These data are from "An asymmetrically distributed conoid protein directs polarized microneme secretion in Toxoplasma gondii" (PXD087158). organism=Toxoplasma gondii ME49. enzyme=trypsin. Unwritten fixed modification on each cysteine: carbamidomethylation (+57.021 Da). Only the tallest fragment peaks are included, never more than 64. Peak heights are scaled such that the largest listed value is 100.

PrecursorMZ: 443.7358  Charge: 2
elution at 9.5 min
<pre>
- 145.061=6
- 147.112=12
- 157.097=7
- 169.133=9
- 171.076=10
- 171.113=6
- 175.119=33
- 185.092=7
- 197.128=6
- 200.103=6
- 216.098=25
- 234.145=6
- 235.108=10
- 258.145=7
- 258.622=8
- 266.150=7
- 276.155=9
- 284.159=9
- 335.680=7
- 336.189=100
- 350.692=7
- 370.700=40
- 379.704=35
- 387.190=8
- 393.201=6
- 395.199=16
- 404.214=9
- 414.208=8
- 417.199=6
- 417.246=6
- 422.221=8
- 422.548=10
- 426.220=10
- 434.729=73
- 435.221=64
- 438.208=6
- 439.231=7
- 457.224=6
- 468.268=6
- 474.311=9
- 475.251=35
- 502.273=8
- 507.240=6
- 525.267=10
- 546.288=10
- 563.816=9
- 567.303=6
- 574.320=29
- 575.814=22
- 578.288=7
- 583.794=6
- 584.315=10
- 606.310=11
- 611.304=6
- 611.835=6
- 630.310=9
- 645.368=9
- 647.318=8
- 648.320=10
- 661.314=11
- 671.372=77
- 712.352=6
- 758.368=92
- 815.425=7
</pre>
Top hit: AGSPVAQEK [high, 99%]
Mods: none | Formula: C37H63N11O14 | Calculated monoisotopic mass: 885.4556 Da | Precursor error: +1.6 ppm | Explained intensity: 58% | Cleavages seen: 8 of 8 | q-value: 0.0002 | From protein: UDP-galactose transporter family protein (TGME49_254580, A0A125YW98) | Organism: Toxoplasma gondii | Observed mass: 885.457 Da | Residues the ladder does not order: none
Fragment matches: 336.189 y6++, 671.372 y6, 434.729 prec-H2O++, 435.221 prec-NH3++, 370.700 y7-H2O++, 379.704 y7++, 475.251 y4, 574.320 y5, 216.098 b3, 147.112 y1, 525.267 internal PVAQE, 276.155 y2, 169.133 internal PV-CO, 404.214 y3, 284.159 internal SPV, 387.190 y3-NH3, 185.092 internal SP, 815.425 y8, 157.097 internal SP-CO, 258.145 y2-H2O, 266.150 internal SPV-H2O, 200.103 internal AQ, 171.113 internal VA, 145.061 internal GS, 197.128 internal PV